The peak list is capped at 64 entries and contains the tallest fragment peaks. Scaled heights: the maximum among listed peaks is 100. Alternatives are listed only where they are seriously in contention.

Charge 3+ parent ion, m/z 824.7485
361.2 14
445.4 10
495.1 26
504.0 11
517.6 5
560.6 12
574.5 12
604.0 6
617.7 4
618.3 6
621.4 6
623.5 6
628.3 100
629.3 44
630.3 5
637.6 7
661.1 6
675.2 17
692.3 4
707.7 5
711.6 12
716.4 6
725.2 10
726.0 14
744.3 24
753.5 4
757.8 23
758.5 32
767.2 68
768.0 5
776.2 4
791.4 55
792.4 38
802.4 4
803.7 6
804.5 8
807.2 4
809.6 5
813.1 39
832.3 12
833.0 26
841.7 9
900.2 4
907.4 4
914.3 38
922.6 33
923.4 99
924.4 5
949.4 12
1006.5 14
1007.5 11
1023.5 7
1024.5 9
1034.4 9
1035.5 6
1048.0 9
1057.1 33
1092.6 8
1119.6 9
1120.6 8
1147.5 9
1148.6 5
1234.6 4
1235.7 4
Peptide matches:
- [TMT6plex]-DLYANTVLS[Formyl]GGTTMYPGIADR	55%
- [TMT6plex]-DLYANT[Formyl]VLSGGTTMYPGIADR	15%
- [TMT6plex]-DLYANTVLSGGT[Formyl]TMYPGIADR	10%
- something else	20%
Positional isomers that this scan does not fully resolve.
Explained peaks, taking the likeliest candidate: y3+ (361.2); b3+ (621.4); y6+ (628.3); y6+ isotope (629.3); b11++ (675.2); b4+ (692.3); b12-H2O++ (716.4); b13-H2O++ (767.2); y7+ (791.4); b14-H2O++ (832.3); b14++ (841.7); b6+ (907.4); y8+ (922.6); b15++ (923.4); b7+ (1006.5); b7+ isotope (1007.5); y9+ (1023.5); b18-H2O++ or b18-NH3++ (1048.0); b8+ (1119.6); b8+ isotope (1120.6); b9+ (1234.6); b9+ isotope (1235.7)

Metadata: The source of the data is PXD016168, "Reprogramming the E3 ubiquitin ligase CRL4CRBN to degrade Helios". Sample organism: Homo sapiens. Sample details: run type: fraction series; strain: Jurkat; material: cells; health: T-cell acute lymphoblastic leukemia cell line; time: 4 hours; tmt channels: vehicle (DMSO) x3, ALV1 1 µM, ALV2 1 µM; fraction: 5. Proteins were digested with trypsin. The spectra come from Orbitrap Fusion Lumos, and fragmentation was by CID. Fragment tolerance: 0.5 m/z.